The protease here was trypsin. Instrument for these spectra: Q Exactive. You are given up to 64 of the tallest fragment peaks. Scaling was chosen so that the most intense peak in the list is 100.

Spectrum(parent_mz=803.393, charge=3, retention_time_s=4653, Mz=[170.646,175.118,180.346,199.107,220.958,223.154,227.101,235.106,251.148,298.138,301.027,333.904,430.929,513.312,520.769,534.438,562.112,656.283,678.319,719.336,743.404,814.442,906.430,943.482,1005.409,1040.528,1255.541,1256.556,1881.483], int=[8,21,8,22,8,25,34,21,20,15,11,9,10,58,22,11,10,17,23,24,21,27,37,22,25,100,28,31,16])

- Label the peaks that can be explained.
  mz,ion
175.118,y1 +R
513.312,y4 +PQL
743.404,y6 +TE
814.442,y7 +A
943.482,y8 +E
1040.528,y9 +P
520.769,y9^2
251.148,b2 +HI
678.319,b6
906.430,b8 +ID
1255.541,b11 +FSD
223.154,a2
199.107,internal PE-CO
227.101,internal PE
235.106,internal FS
298.138,internal PEA
656.283,internal PDSQID

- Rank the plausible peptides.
  HIPDSQIDFSDIPEATEPQLR [very strong]

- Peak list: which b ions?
  b2, b6, b8 and b11.

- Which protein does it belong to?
  Uncharacterized protein (NITMOv2_0933, A0A0K2G9U7), residues 21 to 41.

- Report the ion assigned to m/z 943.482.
  The ion observed at m/z 943.482 is y8. It represents the last 8 residues (EATEPQLR), charge 1+.

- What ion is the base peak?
  You are looking at y9 at m/z 1040.528, which corresponds to the last 9 residues (PEATEPQLR), charge 1+.